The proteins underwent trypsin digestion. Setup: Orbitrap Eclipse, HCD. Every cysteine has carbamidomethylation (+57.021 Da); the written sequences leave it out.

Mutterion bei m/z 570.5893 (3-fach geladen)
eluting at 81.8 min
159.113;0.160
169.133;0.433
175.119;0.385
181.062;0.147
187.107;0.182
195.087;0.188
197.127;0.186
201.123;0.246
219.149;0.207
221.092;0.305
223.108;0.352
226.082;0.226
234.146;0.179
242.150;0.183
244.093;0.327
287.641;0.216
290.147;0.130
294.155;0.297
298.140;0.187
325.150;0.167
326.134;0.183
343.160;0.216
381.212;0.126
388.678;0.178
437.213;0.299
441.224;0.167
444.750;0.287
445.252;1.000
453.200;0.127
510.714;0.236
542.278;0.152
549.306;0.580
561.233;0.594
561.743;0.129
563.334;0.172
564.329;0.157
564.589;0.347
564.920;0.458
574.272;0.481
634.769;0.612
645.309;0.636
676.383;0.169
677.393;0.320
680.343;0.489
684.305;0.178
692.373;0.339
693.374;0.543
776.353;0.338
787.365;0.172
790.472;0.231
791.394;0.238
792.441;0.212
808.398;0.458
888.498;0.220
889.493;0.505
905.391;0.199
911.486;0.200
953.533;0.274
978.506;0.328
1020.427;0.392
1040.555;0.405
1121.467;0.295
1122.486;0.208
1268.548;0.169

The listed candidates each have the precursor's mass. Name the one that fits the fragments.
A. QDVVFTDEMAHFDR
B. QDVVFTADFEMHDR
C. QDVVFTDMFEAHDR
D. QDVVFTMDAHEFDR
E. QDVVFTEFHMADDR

A - QDVVFTDEMAHFDR.

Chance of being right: 0.99
Peak labels:
645.309,y5
634.769,y10++
561.233,y9++
574.272,y4
564.920,p-NH3+++
1020.427,y8
175.119,y1
564.589,p-H2O+++
776.353,y6
244.093,b2
437.213,y3
1121.467,y9
510.714,y8++
226.082,b2-H2O
343.160,b3
287.641,y4++
905.391,y7
326.134,b3-NH3
684.305,y11++
388.678,y6++
787.365,b7-H2O
1268.548,y10
325.150,b3-H2O
290.147,y2
453.200,y7++